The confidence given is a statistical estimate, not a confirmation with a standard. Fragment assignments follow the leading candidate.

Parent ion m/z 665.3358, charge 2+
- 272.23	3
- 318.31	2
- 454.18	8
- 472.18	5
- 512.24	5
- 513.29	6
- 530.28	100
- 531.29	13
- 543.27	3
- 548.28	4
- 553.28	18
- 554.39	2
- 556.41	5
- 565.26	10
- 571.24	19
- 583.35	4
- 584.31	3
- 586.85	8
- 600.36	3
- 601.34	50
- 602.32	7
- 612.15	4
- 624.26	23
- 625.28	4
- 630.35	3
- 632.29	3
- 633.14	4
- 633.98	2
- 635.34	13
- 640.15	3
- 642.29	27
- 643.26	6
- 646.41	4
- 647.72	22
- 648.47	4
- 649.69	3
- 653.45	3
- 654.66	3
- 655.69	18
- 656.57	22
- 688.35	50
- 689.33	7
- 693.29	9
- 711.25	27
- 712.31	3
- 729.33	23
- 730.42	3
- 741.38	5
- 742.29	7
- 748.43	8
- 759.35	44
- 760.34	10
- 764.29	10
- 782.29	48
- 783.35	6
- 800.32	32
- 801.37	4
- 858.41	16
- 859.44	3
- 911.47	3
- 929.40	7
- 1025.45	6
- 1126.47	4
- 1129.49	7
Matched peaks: 530.28 y5 | 601.34 y6 | 688.35 y7 | 759.35 y8 | 858.41 y9 | 929.40 y10 | 1129.49 y12 | 565.26 y12²⁺ | 272.23 b3 | 472.18 b5 | 571.24 b6 | 642.29 b7 | 729.33 b8 | 800.32 b9 | 1126.47 b12 | 512.24 y5-H2O | 513.29 y5-NH3 | 583.35 y6-H2O | 741.38 y8-H2O | 742.29 y8-NH3 | 911.47 y10-H2O | 454.18 b5-H2O | 553.28 b6-H2O | 624.26 b7-H2O | 711.25 b8-H2O | 782.29 b9-H2O | 543.27 a6 | 656.57 parent-H2O²⁺ | 531.29 y5 13C | 554.39 b6-H2O 13C | 602.32 y6 13C | 625.28 b7-H2O 13C | 643.26 b7 13C | 689.33 y7 13C | 712.31 b8-H2O 13C | 730.42 b8 13C | 760.34 y8 13C | 783.35 b9-H2O 13C | 801.37 b9 13C | 859.44 y9 13C
Possible peptides:
1. TVAEAVASAPDNGK (prob. 0.99)
Modifications: none; Chemical formula: C55H92N16O22; Calculated monoisotopic mass: 1328.6572 Da; Error: -0.1 ppm; Bond coverage: 9 of 13; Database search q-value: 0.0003; Neutral mass: 1328.657 Da; Stretches of unproven order: T1-V2, P10-N12, G13-K14

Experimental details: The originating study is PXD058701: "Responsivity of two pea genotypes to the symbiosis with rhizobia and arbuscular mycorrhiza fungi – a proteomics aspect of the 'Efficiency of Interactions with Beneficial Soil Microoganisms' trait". Sample: Lathyrus oleraceus. Sample details: strain: k-3358 (low responsive); material: root; treatment: non-inoculated control; time: 4 weeks growth; medium: non-sterile soil. Enzymatic digestion was performed using trypsin. Acquisition: CID on LTQ Orbitrap. MS2 resolution: low (0.5 m/z tolerance).